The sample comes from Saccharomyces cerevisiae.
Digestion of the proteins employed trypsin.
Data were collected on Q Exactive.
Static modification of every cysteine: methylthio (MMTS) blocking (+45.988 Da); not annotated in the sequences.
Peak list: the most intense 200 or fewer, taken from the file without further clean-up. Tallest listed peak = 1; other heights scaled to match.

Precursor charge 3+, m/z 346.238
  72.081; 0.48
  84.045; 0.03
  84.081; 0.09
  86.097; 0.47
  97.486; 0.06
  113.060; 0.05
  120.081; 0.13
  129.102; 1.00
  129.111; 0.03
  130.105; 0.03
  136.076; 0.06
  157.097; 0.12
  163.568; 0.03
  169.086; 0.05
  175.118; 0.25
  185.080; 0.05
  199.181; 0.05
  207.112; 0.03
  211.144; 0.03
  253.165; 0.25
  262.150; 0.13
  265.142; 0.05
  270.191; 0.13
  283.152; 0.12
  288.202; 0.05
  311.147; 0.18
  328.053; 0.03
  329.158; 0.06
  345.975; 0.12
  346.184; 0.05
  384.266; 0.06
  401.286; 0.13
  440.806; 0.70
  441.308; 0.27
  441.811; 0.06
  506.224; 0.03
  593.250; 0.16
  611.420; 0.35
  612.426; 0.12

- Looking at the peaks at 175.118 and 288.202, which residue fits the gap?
  The gap comes to 113.084. The residue that fits is leucine or isoleucine (L/I), residue mass 113.084.

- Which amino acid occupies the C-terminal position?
  Arginine (R).

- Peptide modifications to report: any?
  No, nothing to report.

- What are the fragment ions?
  a2 129.102, y7^2 440.806, immonium V 72.081, immonium L/I 86.097, y5 611.420, y7^2+i 441.308, b5-H2O^2 253.165, y1 175.118, y3 401.286, y2-H2O 270.191, y5+i 612.426, b2 157.097, y7^2+2i 441.811, y6^2 384.266, y2 288.202, a2+i 130.105, immonium R 129.111, int. PI 211.144

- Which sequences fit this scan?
  1) GVLRPILLR | confident, 99%

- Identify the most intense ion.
  m/z 129.102 represents a2, namely the first 2 residues (GV), charge 1+, minus CO.

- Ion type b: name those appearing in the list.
  b2.